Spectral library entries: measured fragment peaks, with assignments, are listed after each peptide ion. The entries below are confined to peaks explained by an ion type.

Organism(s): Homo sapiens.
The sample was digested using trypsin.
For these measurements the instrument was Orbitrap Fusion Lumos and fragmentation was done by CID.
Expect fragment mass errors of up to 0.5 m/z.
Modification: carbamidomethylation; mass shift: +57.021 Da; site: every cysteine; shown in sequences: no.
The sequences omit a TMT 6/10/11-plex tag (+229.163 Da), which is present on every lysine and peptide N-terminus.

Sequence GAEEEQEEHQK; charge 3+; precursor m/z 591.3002
* 1132.5 : 22 <b8 M+1>
* 1131.5 : 37 <b8>
* 1003.7 : 9 <b7 M+1>
* 1002.5 : 30 <b7>
* 899.4 : 5 <y5>
* 874.4 : 6 <b6 M+1>
* 873.3 : 18 <b6>
* 770.4 : 11 <y4>
* 746.3 : 8 <b5 M+1>
* 745.3 : 46 <b5>
* 707.9 : 9 <y9 2+>
* 699.0 : 53 <b10 2+>
* 643.4 : 28 <y8 2+>
* 641.5 : 51 <y3>
* 634.9 : 57 <b9 2+>
* 626.0 : 14 <b9-H2O 2+>
* 617.3 : 6 <b4 M+1>
* 616.3 : 26 <b4>
* 585.5 : 42 <prec-H2O 3+>
* 578.8 : 12 <y7 2+>
* 514.4 : 14 <y6 2+>
* 505.3 : 28 <y2 M+1>
* 504.3 : 100 <y2>
* 502.0 : 8 <b7 2+>
* 488.3 : 8 <b3 M+1>
* 487.2 : 40 <b3>
* 486.3 : 9 <y2-H2O>
* 450.2 : 8 <y5 2+>
* 441.2 : 7 <y5-H2O 2+>
* 385.6 : 11 <y4 2+>
* 373.3 : 8 <b5 2+>
* 358.2 : 7 <b2>
* 321.3 : 38 <y3 2+>
Reliability: 99%

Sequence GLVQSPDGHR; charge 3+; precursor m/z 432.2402
* 696.5 : 6 <b5-H2O>
* 628.5 : 6 <b4 M+1>
* 627.4 : 30 <b4>
* 582.2 : 16 <y5 M+1>
* 581.2 : 65 <y5>
* 561.0 : 33 <b9 2+>
* 500.4 : 10 <b3 M+1>
* 499.3 : 57 <b3>
* 484.2 : 12 <y4>
* 426.4 : 100 <prec-H2O 3+>
* 400.3 : 30 <b2>
* 369.2 : 14 <y3>
* 357.7 : 14 <b5 2+>
* 348.8 : 20 <b5-H2O 2+>
* 334.9 : 35 <y6 2+>
* 291.3 : 63 <y5 2+>
* 185.1 : 8 <y3 2+>
* 175.2 : 14 <y1>
Reliability: 99%

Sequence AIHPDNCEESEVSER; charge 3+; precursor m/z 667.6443
* 1238.5 : 9 <y10>
* 1124.4 : 7 <y9>
* 964.4 : 11 <y8>
* 835.4 : 21 <y7>
* 806.1 : 6 <b12 2+>
* 756.5 : 14 <b11 2+>
* 726.0 : 100 <y12 2+>
* 707.4 : 7 <y6 M+1>
* 706.3 : 22 <y6>
* 648.4 : 19 <b4 or b9 2+>
* 583.9 : 18 <b8 2+>
* 552.4 : 12 <b3 M+1>
* 551.3 : 91 <b3>
* 519.5 : 13 <b7 2+>
* 490.3 : 16 <y4>
* 439.4 : 11 <b6 2+>
* 414.4 : 21 <b2>
* 391.2 : 10 <y3>
* 382.4 : 21 <b5 2+>
Reliability: 99%

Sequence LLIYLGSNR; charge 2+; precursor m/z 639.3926
* 935.5 : 100 <y8>
* 903.2 : 8 <b6 M+1>
* 902.4 : 27 <b6>
* 845.5 : 54 <b5>
* 823.5 : 16 <y7 M+1>
* 822.4 : 72 <y7>
* 733.5 : 11 <b4 M+1>
* 732.4 : 45 <b4>
* 709.3 : 67 <y6>
* 704.4 : 12 <a4>
* 630.3 : 39 <prec-H2O 2+>
* 570.3 : 12 <b3 M+1>
* 569.3 : 68 <b3>
* 546.3 : 20 <y5>
* 456.4 : 91 <b2>
* 433.2 : 20 <y4>
* 343.1 : 62 <b1>
* 315.3 : 34 <a1>
Reliability: 99%